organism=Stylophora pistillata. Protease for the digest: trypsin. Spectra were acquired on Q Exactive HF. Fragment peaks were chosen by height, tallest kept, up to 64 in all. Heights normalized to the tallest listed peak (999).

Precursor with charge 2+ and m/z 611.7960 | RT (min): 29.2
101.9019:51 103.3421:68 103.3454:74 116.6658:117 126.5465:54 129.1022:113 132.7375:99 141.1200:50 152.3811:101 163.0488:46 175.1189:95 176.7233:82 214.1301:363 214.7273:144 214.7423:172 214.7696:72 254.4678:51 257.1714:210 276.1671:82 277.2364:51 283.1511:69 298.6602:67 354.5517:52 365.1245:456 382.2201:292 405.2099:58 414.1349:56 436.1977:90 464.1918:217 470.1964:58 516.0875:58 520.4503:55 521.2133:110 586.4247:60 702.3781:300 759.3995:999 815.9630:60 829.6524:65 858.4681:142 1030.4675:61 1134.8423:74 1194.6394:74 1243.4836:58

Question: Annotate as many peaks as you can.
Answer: 175.1189: y1 +R, 276.1671: y2 +T, 405.2099: y3 +E, 702.3781: y6 +PTV, 759.3995: y7 +G, 858.4681: y8 +V, 214.1301: b2 +RG, 365.1245: b3 +C[Trioxidation], 464.1918: b4 +V, 521.2133: b5 +G, 1030.4675: b10-H2O, 436.1977: a4

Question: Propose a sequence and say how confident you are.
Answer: RGC[Trioxidation]VGPTVETR (prob. 85%)

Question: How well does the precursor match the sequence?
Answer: We calculate m/z 611.7959, so the error is +0.2 ppm.

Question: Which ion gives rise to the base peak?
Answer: m/z: 759.3995 | Ion: y7 | Description: the last 7 residues (GPTVETR), charge 1+

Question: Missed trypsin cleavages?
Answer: It contains 1, located after R1.